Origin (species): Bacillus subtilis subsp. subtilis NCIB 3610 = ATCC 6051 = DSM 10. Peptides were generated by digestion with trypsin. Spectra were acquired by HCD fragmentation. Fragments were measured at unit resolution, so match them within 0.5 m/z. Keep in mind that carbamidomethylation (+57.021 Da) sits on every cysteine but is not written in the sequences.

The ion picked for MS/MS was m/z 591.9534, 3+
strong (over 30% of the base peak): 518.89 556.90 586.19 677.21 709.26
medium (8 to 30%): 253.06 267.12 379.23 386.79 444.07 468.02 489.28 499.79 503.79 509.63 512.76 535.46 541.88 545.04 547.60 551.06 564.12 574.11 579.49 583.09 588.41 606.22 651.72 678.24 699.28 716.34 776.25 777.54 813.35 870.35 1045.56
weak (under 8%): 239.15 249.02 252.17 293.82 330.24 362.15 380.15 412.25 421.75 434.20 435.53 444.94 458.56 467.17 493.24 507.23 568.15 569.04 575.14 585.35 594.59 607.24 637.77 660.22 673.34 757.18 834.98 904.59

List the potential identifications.
#1 IM(ox)HM(ox)PDLQVAATCVR (confidence 0.99)

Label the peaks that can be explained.
379.23 b6^2+, 434.20 y3, 435.53 b7^2+, 499.79 b8^2+, 509.63 y9^2+, 545.04 b4, 586.19 prec-H2O^3+, 606.22 y5, 607.24 y5 13C, 660.22 y6-NH3, 677.21 y6, 678.24 y6 13C, 757.18 b6, 776.25 y7, 870.35 b7